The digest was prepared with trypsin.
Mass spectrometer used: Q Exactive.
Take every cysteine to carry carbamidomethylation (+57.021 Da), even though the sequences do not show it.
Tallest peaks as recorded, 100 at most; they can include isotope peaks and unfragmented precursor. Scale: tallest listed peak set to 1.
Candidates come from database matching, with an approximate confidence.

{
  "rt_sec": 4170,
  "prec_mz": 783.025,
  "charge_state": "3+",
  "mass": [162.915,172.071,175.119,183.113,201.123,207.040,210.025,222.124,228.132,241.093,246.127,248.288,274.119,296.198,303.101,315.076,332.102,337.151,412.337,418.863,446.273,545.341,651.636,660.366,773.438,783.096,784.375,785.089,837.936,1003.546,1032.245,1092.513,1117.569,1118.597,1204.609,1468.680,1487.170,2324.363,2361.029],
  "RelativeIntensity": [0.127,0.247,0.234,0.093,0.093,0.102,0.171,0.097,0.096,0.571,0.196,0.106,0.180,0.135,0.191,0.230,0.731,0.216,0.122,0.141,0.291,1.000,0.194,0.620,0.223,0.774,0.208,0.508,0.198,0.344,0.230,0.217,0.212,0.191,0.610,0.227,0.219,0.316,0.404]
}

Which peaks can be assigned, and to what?
m/z 175.119: y1 +R
m/z 446.273: y4 +ASL
m/z 545.341: y5 +V
m/z 660.366: y6 +D
m/z 1003.546: y9 +TEI
m/z 1117.569: y10 +N
m/z 1204.609: y11 +S
m/z 172.071: b2 +NG
m/z 332.102: b3 +C
m/z 315.076: b3-NH3
m/z 183.113: int SL-H2O
m/z 201.123: int SL

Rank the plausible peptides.
NGCIVCNMGHSNTEIDVASLR
Probability correct: 99%

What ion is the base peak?
At m/z 545.341: y5, corresponding to the last 5 residues (VASLR), charge 1+.

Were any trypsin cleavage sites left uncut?
Zero.

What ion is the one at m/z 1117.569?
m/z: 1117.569 | Ion: y10 | Description: the last 10 residues (NTEIDVASLR), charge 1+

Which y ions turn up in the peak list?
y1, y4, y5, y6, y9, y10 and y11.